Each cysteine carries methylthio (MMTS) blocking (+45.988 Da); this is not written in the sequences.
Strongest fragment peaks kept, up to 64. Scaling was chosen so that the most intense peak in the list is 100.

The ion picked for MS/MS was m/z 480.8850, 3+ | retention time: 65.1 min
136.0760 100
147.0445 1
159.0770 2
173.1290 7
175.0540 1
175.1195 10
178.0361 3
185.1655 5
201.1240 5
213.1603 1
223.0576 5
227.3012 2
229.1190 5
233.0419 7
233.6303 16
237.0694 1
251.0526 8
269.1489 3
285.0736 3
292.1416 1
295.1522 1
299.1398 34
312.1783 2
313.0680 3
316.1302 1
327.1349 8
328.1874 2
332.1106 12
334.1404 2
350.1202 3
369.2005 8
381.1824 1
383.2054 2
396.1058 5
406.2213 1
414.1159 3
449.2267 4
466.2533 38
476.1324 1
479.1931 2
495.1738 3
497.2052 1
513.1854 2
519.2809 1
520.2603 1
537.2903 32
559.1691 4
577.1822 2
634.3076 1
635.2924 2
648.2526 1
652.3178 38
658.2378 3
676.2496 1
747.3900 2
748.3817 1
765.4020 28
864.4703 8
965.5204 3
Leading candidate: YYCTVIDAPGHR
Probability correct: 0.99
Formula: C63H93N17O18S2
Precursor mass error: +0.4 ppm
Explained intensity: 95%
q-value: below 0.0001
Neutral mass: 1439.633 Da
Fragment annotation:
- y1, 175.12
- y2, 312.18
- y3, 369.20
- y4, 466.25
- y4++, 233.63
- y5, 537.29
- y5++, 269.15
- y6, 652.32
- y7, 765.40
- y7++, 383.21
- y8, 864.47
- y9, 965.52
- b2, 327.13
- b3, 476.13
- b4, 577.18
- b5, 676.25
- y2-NH3, 295.15
- y4-NH3, 449.23
- y5-NH3, 520.26
- y6-H2O, 634.31
- y6-NH3, 635.29
- y7-H2O, 747.39
- y7-NH3, 748.38
- b4-H2O, 559.17
- b5-H2O, 658.24
- a2, 299.14
- a5, 648.25
- int(TV-CO), 173.13
- int(VI-CO), 185.17
- int(TV), 201.12
- int(VI), 213.16
- int(CT-CO), 223.06
- int(ID), 229.12
- int(CT-H2O), 233.04
- int(CT), 251.05
- int(YC-CO), 285.07
- int(PGH), 292.14
- int(YC), 313.07
- int(VID), 328.19
- int(CTV-H2O), 332.11
- int(CTV), 350.12
- int(YCT-H2O), 396.11
- int(YCT), 414.12
- int(YCTV), 513.19
- Y immonium, 136.08

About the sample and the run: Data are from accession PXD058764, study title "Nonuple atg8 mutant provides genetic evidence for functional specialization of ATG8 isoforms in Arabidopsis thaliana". organism=Arabidopsis thaliana. Conditions of this sample: strain: Col-0; material: seedlings, 7-day-old; extract: streptavidin pull-down of biotinylated proteins, on-bead trypsin digest. The peptides result from digestion with trypsin. Instrument: Orbitrap Exploris 480 (fragmentation by HCD).